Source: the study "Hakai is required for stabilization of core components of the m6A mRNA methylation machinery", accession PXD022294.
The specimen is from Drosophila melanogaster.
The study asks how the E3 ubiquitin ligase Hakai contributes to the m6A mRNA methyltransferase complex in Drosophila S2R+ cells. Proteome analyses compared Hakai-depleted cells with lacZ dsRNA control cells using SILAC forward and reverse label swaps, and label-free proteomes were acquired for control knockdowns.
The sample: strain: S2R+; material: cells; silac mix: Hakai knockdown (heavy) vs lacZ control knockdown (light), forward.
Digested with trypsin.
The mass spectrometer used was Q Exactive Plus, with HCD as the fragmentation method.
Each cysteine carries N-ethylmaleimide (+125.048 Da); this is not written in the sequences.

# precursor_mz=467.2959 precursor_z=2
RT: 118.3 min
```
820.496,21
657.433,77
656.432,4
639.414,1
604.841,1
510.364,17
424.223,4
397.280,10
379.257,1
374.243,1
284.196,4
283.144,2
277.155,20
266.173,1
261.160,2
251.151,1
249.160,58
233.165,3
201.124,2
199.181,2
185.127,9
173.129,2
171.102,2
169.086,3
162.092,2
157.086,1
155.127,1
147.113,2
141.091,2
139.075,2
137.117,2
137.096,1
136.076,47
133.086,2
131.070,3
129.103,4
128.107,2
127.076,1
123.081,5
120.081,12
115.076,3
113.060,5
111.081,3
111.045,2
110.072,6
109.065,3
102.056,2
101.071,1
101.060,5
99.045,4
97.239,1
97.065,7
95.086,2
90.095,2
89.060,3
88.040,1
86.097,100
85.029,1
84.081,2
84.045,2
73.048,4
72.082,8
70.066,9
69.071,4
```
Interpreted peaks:
- 185.13: y1+ +R[+10.0083]
- 284.20: y2+ +V
- 397.28: y3+ +L
- 510.36: y4+ +L
- 657.43: y5+ +F
- 820.50: y6+ +Y
- 277.16: b2+ +IY
- 424.22: b3+ +F
- 249.16: a2+
- 233.17: int. FL-CO
- 261.16: int. FL
- 374.24: int. FLL
- 72.08: imm. V
- 86.10: imm. L/I
- 120.08: imm. F
- 136.08: imm. Y
Peptide call: IYFLLVR[+10.0083] [secure]
Modified residues: a heavy SILAC label on R7 | Chemical formula: C41[13C]6H74N6[15N]4O9 | Mass error: +5.3 ppm | Matched intensity: 76% | Bonds covered: 6 of 6 | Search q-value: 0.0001 | Protein: Vacuolar protein sorting-associated protein 26 (Vps26, Q9W552) | Protein's organism: Drosophila melanogaster | Neutral mass: 932.577 Da | Residues whose order the peaks leave open: none